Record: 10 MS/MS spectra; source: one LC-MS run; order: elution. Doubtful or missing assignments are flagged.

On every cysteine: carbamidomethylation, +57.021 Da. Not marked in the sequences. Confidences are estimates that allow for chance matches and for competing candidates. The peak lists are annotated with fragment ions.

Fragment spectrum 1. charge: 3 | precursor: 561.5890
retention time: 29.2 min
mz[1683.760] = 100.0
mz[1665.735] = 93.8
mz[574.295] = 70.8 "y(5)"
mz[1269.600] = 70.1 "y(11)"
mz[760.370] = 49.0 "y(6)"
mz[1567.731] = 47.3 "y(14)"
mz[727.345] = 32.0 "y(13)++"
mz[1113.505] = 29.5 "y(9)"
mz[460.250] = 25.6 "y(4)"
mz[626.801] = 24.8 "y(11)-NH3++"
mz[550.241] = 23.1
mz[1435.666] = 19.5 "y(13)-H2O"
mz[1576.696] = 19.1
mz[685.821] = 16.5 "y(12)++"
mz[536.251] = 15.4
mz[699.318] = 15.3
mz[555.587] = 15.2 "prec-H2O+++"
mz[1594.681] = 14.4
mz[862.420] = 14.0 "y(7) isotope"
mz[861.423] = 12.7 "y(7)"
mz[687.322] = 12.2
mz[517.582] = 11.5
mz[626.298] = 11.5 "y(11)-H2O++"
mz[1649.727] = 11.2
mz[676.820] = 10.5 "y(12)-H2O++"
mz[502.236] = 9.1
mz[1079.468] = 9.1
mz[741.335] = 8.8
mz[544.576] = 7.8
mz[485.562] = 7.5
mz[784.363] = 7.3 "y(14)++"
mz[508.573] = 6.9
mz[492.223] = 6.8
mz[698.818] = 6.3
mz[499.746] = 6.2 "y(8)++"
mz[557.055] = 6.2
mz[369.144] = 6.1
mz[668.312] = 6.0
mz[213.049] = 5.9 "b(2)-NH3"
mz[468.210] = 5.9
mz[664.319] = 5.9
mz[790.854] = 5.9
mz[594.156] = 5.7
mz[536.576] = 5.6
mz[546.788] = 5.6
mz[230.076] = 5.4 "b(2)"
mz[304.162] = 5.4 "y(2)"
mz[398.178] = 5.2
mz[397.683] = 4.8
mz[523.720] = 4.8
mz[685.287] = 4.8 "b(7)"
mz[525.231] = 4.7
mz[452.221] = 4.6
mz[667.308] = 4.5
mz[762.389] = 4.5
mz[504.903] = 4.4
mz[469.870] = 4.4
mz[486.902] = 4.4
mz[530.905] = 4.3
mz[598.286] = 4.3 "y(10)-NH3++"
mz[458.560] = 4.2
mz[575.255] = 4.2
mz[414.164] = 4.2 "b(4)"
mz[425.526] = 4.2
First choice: DNT[Dehydrated]TGVDHTWNGVER
Confidence in the match: 0.35
Other possibilities: DNTT[Dehydrated]GVDHTWNGVER, probability 0.30; DNTTGVD[Dehydrated]HTWNGVER, probability 0.10; another sequence or form, probability 0.25
Too few site-determining ions to place the modification firmly.

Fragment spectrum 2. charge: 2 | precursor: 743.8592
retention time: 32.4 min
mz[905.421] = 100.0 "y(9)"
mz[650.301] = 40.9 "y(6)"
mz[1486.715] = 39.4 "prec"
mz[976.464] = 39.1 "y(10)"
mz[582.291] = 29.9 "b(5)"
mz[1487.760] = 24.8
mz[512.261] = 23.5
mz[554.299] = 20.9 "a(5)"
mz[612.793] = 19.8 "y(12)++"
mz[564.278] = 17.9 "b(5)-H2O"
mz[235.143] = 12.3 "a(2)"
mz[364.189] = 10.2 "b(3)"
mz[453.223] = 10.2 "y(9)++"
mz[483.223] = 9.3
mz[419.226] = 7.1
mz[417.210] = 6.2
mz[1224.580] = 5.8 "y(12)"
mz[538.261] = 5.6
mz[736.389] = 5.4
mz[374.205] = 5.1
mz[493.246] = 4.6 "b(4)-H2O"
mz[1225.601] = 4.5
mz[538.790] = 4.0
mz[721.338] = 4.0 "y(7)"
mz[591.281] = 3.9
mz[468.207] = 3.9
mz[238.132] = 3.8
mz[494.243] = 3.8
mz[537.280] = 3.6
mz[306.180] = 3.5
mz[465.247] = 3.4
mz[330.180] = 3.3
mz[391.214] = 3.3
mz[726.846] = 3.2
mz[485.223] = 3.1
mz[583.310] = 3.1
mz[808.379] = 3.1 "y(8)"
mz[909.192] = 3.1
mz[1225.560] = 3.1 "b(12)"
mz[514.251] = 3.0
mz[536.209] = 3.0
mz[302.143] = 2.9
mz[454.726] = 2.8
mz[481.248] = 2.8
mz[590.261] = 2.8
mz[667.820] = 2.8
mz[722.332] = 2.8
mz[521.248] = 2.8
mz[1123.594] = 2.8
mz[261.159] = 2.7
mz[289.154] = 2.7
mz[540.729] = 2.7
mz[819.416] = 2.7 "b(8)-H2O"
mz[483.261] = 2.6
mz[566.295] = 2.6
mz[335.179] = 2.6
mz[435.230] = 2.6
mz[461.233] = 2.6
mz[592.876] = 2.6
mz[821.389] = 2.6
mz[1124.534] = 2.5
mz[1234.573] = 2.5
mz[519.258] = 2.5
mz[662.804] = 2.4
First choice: YVTFAPSAPGHD[Dehydrated]SR
Confidence in the match: 0.60
Other possibilities: YVTFAPSAPGHDS[Dehydrated]R, probability 0.25; another sequence or form, probability 0.15
Too few site-determining ions to place the modification firmly.

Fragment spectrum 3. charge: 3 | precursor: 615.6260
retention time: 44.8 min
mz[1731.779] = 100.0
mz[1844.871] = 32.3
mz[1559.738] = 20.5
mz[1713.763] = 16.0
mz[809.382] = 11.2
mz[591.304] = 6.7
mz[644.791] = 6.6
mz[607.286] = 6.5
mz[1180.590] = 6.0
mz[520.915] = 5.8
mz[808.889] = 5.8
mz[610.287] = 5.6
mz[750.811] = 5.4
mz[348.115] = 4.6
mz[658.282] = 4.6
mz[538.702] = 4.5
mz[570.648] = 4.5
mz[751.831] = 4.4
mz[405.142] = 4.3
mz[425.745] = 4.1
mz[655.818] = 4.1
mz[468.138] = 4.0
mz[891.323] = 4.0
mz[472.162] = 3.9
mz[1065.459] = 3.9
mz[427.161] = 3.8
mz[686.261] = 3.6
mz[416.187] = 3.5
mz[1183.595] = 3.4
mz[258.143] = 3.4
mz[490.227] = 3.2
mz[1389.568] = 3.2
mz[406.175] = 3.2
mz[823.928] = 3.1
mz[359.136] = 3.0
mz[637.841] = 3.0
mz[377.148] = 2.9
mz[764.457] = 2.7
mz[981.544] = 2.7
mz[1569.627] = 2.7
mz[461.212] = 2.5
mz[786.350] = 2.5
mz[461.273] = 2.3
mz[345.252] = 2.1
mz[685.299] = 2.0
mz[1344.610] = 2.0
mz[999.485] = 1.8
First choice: not identified

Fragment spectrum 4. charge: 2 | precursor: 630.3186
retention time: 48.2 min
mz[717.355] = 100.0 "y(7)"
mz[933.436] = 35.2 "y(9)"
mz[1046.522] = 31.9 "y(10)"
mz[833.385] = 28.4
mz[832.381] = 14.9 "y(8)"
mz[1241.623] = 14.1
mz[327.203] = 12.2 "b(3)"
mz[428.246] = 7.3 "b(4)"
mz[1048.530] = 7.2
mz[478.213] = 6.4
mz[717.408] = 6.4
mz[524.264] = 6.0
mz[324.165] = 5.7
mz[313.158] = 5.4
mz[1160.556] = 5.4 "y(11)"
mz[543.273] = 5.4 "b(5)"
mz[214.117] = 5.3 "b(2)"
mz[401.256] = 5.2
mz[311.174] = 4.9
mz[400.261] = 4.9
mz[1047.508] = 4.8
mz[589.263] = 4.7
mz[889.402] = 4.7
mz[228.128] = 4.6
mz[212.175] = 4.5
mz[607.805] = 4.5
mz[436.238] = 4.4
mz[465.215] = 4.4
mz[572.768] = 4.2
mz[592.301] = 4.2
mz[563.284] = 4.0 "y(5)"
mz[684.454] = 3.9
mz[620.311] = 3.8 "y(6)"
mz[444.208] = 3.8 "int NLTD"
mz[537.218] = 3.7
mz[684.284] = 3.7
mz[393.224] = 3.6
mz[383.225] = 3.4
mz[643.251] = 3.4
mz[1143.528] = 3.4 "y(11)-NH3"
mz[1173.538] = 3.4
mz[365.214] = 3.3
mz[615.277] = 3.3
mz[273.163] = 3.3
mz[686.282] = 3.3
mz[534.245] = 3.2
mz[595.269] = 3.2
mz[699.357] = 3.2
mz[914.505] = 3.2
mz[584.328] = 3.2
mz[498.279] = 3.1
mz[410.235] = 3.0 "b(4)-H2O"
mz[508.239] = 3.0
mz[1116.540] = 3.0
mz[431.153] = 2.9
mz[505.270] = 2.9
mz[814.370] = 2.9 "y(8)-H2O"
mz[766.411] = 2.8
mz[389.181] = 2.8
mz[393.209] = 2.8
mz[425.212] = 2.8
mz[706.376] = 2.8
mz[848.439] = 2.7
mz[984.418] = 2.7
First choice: VNLTDPGVN[Ammonia-loss]GYK
Confidence in the match: 0.70
Other possibilities: another sequence or form, probability 0.30

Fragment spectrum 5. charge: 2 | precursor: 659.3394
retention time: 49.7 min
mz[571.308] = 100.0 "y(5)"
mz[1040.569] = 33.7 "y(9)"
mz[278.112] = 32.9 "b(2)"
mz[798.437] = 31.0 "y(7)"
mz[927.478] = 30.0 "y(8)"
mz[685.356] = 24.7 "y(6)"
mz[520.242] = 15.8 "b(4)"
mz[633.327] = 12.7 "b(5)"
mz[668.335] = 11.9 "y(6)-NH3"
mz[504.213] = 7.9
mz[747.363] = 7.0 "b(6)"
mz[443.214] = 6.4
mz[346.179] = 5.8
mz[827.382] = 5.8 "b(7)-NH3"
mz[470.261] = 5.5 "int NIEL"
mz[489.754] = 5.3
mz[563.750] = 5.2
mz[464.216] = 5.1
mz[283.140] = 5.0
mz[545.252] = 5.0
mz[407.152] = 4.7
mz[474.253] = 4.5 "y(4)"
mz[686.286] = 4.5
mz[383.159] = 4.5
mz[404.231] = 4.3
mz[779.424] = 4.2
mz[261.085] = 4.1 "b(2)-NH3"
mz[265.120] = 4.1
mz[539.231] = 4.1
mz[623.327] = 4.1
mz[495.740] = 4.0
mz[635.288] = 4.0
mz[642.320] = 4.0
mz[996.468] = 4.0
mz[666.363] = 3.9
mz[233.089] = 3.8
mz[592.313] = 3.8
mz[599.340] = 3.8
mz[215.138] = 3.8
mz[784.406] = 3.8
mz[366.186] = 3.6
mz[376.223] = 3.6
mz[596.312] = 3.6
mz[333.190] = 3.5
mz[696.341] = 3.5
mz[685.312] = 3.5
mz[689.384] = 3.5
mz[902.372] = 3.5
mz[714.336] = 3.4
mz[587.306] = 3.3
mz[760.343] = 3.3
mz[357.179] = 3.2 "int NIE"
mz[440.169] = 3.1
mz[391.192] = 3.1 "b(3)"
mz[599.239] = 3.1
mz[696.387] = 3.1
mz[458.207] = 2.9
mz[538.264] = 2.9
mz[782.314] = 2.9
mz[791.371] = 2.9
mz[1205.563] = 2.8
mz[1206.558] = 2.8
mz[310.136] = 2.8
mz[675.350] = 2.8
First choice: YNIELNPPTEK
Confidence in the match: 0.99
Calculated mass: 1316.6612 Da
Mass error: +2.3 ppm
Explained intensity: 63%
Bond coverage: 6 of 10

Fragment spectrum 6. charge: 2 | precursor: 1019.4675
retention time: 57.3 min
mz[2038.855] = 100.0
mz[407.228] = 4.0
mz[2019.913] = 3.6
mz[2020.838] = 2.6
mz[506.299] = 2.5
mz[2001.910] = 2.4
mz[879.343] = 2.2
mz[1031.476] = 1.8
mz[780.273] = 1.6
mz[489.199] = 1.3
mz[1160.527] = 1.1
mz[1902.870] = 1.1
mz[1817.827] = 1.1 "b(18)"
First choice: GSSTATSTDFDGKFTLNSTT
Confidence in the match: 0.35
Other possibilities: another sequence or form, probability 0.65

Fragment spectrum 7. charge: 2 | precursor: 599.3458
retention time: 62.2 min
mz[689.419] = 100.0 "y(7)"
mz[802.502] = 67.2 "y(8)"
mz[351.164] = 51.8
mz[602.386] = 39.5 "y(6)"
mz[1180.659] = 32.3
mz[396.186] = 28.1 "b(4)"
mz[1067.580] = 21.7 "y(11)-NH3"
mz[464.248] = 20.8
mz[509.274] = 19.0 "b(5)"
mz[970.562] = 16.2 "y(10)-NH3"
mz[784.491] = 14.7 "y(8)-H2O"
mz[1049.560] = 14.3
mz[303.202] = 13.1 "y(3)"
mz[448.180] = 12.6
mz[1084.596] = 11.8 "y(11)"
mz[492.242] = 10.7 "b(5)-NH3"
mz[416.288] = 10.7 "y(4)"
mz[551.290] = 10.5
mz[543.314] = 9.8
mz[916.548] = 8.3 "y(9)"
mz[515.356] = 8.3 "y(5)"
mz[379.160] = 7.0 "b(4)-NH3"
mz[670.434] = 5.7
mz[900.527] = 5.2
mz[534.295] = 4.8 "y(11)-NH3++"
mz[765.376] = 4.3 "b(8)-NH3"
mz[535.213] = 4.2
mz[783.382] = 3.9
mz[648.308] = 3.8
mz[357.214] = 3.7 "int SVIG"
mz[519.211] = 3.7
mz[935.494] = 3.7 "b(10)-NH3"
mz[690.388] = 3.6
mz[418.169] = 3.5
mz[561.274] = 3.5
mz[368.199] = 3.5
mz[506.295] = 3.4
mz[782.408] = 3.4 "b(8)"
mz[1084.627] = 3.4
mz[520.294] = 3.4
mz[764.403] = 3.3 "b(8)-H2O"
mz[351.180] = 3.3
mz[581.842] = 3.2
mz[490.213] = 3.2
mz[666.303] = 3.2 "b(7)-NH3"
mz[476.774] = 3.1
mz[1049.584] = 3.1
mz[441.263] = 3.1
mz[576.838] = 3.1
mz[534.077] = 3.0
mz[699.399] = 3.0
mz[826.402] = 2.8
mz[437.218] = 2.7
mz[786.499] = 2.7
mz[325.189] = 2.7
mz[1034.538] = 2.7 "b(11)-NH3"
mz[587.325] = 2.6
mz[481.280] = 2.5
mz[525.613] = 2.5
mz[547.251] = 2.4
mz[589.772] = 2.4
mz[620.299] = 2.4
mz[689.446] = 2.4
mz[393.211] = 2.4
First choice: IN[Ammonia-loss]ANLSSVIGVK
Confidence in the match: 0.40
Other possibilities: INAN[Ammonia-loss]LSSVIGVK, probability 0.20; another sequence or form, probability 0.40
Too few site-determining ions to place the modification firmly.

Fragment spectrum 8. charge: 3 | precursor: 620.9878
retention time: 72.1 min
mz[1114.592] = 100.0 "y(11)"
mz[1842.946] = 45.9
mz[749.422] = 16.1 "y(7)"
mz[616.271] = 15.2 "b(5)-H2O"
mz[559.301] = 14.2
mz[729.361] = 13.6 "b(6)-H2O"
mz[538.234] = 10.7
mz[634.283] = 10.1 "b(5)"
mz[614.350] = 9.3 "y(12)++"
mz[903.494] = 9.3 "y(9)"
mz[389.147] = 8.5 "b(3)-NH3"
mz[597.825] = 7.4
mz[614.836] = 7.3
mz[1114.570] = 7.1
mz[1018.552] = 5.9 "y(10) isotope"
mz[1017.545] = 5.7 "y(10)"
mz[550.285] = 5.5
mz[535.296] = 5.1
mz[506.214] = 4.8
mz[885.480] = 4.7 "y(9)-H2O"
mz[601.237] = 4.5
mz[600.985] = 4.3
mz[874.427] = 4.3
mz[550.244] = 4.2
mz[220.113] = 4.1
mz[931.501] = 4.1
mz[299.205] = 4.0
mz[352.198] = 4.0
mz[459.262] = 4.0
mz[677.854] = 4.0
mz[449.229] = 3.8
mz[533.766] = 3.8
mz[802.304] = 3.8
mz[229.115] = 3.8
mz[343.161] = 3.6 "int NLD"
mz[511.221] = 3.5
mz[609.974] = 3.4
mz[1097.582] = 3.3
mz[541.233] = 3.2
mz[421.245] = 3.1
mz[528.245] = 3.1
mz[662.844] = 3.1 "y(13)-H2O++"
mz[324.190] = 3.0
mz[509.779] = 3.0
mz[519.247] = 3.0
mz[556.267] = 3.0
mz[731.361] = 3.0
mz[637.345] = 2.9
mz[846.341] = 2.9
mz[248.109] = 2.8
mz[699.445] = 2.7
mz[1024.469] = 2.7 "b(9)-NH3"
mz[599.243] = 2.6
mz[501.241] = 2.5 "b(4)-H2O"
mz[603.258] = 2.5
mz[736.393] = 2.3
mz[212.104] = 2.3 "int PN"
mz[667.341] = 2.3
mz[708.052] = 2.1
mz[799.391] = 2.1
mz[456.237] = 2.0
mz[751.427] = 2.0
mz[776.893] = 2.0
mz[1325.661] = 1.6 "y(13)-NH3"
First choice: QYNLDLPNT[Dehydrated]AGDILFGK
Confidence in the match: 0.40
Other possibilities: another sequence or form, probability 0.60

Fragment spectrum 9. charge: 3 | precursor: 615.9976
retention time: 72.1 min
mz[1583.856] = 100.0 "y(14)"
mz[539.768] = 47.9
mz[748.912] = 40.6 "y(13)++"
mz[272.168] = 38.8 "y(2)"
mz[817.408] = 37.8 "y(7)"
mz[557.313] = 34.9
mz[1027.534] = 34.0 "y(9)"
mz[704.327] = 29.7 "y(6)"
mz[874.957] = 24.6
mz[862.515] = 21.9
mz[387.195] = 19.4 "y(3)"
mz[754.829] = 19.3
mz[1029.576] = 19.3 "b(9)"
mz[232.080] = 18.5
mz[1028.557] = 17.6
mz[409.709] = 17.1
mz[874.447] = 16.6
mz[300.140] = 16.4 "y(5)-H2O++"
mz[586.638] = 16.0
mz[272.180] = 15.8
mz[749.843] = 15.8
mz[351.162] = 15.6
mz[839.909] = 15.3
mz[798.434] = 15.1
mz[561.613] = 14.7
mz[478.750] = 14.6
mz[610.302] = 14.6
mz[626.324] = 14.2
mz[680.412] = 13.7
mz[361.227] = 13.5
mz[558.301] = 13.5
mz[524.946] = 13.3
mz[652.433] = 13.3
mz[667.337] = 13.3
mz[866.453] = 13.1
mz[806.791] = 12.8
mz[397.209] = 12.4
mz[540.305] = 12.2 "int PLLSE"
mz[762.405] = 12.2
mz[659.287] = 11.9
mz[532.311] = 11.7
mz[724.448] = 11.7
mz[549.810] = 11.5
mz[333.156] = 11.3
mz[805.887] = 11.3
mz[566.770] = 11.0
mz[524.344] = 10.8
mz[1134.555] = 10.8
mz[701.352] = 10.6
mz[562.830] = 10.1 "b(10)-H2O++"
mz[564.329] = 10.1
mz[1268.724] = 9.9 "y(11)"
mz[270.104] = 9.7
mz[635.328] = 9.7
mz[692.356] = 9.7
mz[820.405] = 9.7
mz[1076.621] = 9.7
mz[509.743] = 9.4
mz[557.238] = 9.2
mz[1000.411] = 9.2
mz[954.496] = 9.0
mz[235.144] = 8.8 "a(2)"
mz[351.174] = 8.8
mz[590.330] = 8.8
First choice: VYSPMKLPLLSETDPR
Confidence in the match: 0.99
Calculated mass: 1844.9706 Da
Mass error: +0.2 ppm
Explained intensity: 34%
Bond coverage: 8 of 15

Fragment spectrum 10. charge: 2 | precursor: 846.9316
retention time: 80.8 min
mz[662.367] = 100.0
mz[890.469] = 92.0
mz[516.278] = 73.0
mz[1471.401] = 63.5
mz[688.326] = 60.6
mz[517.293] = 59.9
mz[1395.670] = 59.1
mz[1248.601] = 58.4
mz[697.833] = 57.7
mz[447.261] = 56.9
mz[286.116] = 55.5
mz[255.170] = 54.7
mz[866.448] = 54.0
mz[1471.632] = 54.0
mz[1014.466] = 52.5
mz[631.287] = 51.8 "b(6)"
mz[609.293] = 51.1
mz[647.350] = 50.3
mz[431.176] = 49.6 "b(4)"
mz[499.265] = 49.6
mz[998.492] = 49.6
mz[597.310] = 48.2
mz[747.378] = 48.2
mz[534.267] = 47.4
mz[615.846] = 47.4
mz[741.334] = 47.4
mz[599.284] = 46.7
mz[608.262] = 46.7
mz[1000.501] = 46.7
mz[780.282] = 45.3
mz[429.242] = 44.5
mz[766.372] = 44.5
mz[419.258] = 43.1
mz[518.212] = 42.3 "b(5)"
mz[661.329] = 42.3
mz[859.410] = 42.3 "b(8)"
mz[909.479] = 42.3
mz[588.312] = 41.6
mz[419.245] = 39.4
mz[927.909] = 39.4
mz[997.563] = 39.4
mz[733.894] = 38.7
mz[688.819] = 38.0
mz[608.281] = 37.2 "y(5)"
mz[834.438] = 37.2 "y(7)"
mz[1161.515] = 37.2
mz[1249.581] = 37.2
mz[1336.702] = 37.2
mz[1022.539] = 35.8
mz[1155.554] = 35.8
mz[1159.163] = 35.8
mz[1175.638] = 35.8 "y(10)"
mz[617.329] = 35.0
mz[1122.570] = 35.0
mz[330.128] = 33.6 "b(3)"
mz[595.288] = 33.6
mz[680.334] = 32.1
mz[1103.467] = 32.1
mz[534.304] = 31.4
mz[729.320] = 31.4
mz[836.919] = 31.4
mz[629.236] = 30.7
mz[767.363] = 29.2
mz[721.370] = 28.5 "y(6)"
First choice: N[Deamidated]DVTSLDIILGDNFR
Confidence in the match: 0.65
Other possibilities: another sequence or form, probability 0.35

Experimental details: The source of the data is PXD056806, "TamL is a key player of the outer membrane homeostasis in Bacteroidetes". The biological source of the sample is Flavobacterium johnsoniae. Sample details: medium: CYE medium. The protease here was trypsin. Run on timsTOF Pro.